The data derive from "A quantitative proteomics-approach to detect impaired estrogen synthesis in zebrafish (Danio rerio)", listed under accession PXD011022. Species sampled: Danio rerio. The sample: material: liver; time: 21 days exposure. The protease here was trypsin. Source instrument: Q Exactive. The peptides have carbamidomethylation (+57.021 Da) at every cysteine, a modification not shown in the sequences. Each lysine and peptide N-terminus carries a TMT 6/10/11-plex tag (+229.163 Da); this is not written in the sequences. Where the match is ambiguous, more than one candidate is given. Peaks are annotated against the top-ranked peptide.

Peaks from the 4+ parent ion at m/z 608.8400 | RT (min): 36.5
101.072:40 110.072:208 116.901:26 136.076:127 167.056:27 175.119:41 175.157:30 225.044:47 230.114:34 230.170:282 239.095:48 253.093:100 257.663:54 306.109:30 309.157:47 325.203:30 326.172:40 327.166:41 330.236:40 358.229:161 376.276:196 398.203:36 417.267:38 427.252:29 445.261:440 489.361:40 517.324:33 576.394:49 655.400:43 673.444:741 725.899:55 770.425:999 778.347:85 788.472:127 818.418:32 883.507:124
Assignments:
imm(Q): 101.072
imm(H): 110.072
int TQ: 230.114
whole tag: 230.170
int HD: 253.093
int PTQ-H2O: 309.157
int PID: 326.172
int PTQ: 327.166
a1: 330.236
b1: 358.229
y1: 376.276
int PTQA: 398.203
a2: 417.267
b2-H2O: 427.252
b2: 445.261
y2: 489.361
y3: 576.394
b4: 655.400
y4: 673.444
y11²⁺: 725.899
b5: 770.425
y5: 788.472
b6: 883.507
Peptide call: QSPIDIVPTQAQHDPSLK
Posterior probability: 99%
Elemental formula: C102[13C]8H180N26[15N]2O33 | Precursor error: -6.9 ppm | Intensity explained: 86% | Bond coverage: 11 of 17 | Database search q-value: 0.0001 | Taxon: Danio rerio | Measured neutral mass: 2431.331 Da | Order not fixed by the main ion series: P3-I4, P8-H13